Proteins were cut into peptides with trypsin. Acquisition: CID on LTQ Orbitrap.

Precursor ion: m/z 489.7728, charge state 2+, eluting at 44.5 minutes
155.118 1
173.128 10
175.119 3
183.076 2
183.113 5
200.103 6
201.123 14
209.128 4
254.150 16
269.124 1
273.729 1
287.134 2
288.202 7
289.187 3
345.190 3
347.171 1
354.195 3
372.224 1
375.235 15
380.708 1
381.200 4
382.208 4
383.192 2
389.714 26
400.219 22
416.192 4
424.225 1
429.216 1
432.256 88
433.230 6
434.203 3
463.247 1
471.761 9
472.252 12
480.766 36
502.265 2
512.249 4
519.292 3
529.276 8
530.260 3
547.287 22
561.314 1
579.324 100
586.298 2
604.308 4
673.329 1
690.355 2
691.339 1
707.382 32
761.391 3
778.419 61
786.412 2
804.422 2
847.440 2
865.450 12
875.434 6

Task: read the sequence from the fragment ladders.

Precursor neutral mass is 977.531 Da (m/z 489.7728, charge state 2+).

y-ion ladder, read starting at the C-terminus, from H2O plus a proton (19.018):
y1 175.119: +156.101 = R
y2 288.202: +113.083 = L/I
y3 375.235: +87.033 = S
y4 432.256: +57.021 = G
y5 579.324: +147.068 = F
y6 707.382: +128.058 = Q
y7 778.419: +71.037 = A
y8 865.450: +87.031 = S
Last y ion to whole peptide (MH+): 113.09 = L/I

b ladder, starting at 1.007 for a proton, read from the N-terminus:
b2 201.123: +200.116 = a gap that could be L/I + S, or T + V
b4 400.219: +199.096 = a gap that could be A + Q
b5 547.287: +147.068 = F
b6 604.308: +57.021 = G
b7 691.339: +87.031 = S
b8 804.422: +113.083 = L/I
MH+ - H2O - last b ion: 156.11 = R

Result: LSAQFGSLR, 977.529 Da (calculated). The ladders do not distinguish L from I.

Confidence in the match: 99%
Ion assignments:
mz,ion
175.119,y1
288.202,y2
375.235,y3
432.256,y4
579.324,y5
707.382,y6
354.195,y6++
778.419,y7
389.714,y7++
865.450,y8
433.230,y8++
201.123,b2
400.219,b4
547.287,b5
604.308,b6
691.339,b7
804.422,b8
561.314,y5-H2O
690.355,y6-NH3
345.190,y6-H2O++
761.391,y7-NH3
380.708,y7-H2O++
381.200,y7-NH3++
847.440,y8-H2O
424.225,y8-H2O++
183.113,b2-H2O
254.150,b3-H2O
382.208,b4-H2O
383.192,b4-NH3
529.276,b5-H2O
530.260,b5-NH3
586.298,b6-H2O
673.329,b7-H2O
786.412,b8-H2O
173.128,a2
372.224,a4
519.292,a5
480.766,precursor-H2O++
200.103,AQ internal
269.124,SAQ-H2O internal
287.134,SAQ internal
347.171,AQF internal
434.203,SAQF internal